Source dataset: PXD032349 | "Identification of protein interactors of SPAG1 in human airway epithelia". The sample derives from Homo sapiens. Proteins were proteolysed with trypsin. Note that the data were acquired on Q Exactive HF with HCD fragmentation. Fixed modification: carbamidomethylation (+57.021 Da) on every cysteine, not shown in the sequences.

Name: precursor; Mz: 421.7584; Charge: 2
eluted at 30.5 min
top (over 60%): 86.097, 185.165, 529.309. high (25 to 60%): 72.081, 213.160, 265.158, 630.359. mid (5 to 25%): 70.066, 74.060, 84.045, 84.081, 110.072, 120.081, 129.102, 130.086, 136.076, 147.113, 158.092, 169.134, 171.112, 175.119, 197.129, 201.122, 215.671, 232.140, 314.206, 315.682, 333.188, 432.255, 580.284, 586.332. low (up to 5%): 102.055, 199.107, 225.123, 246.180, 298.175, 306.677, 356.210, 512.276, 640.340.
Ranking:
- LVTPVTGR - 99%
PTMs: none; Elemental formula: C37H67N11O11; Mass error: +0.1 ppm; Matched intensity: 80%; Source protein: Filamin-B (FLNB, O75369); Precursor neutral mass: 841.502 Da
Matched peaks:
  70.07 imm(P)
  72.08 imm(V)
  74.06 imm(T)
  86.10 imm(L/I)
  158.09 y1-NH3
  169.13 PV-CO internal
  171.11 TP-CO internal
  175.12 y1
  185.17 a2
  197.13 PV internal
  199.11 TP internal
  201.12 VT internal
  213.16 b2
  232.14 y2
  265.16 y5 2+
  298.18 VTP internal
  306.68 y6-H2O 2+
  314.21 b3
  315.68 y6 2+
  333.19 y3
  356.21 y7-H2O 2+
  432.26 y4
  529.31 y5
  630.36 y6